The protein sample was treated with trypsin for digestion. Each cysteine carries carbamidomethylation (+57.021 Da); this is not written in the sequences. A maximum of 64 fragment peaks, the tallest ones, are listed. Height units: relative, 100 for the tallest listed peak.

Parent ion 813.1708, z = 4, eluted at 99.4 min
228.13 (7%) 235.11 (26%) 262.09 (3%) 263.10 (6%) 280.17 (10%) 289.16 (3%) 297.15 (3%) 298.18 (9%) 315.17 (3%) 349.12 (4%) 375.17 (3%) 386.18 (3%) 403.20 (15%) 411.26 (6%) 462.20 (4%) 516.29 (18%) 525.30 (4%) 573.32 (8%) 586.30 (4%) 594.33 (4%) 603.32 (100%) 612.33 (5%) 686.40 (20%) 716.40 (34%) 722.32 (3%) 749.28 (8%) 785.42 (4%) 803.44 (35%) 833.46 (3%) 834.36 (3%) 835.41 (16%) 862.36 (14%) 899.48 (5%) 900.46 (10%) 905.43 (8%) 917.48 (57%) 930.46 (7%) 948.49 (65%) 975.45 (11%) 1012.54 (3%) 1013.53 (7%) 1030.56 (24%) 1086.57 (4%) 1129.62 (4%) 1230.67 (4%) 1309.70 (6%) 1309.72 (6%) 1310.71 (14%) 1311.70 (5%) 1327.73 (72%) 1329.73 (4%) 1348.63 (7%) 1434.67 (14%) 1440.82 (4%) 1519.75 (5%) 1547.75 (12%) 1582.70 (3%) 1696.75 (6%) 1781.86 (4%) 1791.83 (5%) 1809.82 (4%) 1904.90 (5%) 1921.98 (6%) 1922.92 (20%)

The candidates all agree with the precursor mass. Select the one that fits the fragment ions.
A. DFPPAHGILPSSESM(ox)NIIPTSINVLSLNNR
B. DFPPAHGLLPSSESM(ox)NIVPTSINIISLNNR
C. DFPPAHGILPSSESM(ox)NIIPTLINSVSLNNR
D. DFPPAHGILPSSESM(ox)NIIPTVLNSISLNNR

D
Tally of matched b and y ions: 19 for A, 15 for B, 18 for C and 22 for D.

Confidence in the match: 99%
Marked peaks: y2 at 289.16; y3 at 403.20; y4 at 516.29; y5 at 603.32; y6 at 716.40; y7 at 803.44; y8 at 917.48; y9 at 1030.56; y10 at 1129.62; y11 at 1230.67; y12 at 1327.73; y13 at 1440.82; b2 at 263.10; b7 at 722.32; b8 at 835.41; b9 at 948.49; b13 at 1348.63; b15 at 1582.70; b16 at 1696.75; b17 at 1809.82; b17(2+) at 905.43; b18 at 1922.92; y3-NH3 at 386.18; y5-NH3 at 586.30; y7-H2O at 785.42; y8-H2O at 899.48; y8-NH3 at 900.46; y9-H2O at 1012.54; y9-NH3 at 1013.53; y12-H2O at 1309.72; y12-NH3 at 1310.71; b17-H2O at 1791.83; b18-H2O at 1904.90; a2 at 235.11; a17 at 1781.86; internal NI at 228.13; internal M(ox)N at 262.09; internal LPS-H2O at 280.17; internal LNS-H2O at 297.15; internal LPS at 298.18; internal LNS at 315.17; internal SM(ox)N at 349.12; internal M(ox)NI at 375.17; internal ILPS at 411.26; internal SM(ox)NI at 462.20; internal PTVLN at 525.30; internal PPAHGI at 573.32; internal PTVLNS at 612.33